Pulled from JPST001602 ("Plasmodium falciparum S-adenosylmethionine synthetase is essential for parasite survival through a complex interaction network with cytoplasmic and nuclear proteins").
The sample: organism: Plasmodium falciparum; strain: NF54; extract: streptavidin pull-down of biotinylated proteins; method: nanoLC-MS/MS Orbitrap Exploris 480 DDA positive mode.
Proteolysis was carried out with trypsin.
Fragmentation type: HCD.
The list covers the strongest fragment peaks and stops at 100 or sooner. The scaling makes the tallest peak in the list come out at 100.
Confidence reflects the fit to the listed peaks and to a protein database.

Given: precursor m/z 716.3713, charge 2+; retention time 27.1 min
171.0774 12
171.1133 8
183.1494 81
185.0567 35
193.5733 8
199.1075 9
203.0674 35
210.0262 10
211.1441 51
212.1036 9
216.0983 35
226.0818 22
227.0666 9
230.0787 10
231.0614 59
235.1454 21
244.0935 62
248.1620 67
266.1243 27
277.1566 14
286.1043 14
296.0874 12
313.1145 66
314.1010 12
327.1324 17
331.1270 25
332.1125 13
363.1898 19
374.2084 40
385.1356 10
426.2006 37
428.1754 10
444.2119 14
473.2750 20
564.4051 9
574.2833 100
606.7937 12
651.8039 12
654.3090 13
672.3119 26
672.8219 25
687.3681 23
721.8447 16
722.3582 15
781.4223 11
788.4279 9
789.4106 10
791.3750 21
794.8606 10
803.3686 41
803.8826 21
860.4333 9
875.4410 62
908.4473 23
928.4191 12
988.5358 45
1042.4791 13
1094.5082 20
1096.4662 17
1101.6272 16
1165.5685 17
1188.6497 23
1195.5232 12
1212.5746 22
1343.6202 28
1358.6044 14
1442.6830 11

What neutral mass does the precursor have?
1430.728 Da, obtained as 2 × (m/z − 1.00728).

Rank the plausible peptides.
{"NESLISTLPNDTK": "99%"}

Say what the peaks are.
internal LP-CO 183.1494 | internal LP 211.1441 | internal PN 212.1036 | a2 216.0983 | b2-H2O 226.0818 | b2-NH3 227.0666 | internal ND 230.0787 | b2 244.0935 | y2 248.1620 | b3-H2O 313.1145 | b3-NH3 314.1010 | internal PND 327.1324 | b3 331.1270 | y3 363.1898 | b4-H2O 426.2006 | b4 444.2119 | y5 574.2833 | y6 687.3681 | y7 788.4279 | y8 875.4410 | y9 988.5358 | y10 1101.6272 | y11 1188.6497
Likely interfering peptide: DDTPIYVMGINHHQYDTK, charge 3, m/z 716.33; its peaks: b2 231.0614 | b3 332.1125 | y5 654.3090 | y6 791.3750 | y8 1042.4791 | y10 1212.5746 | y11 1343.6202 | y12 1442.6830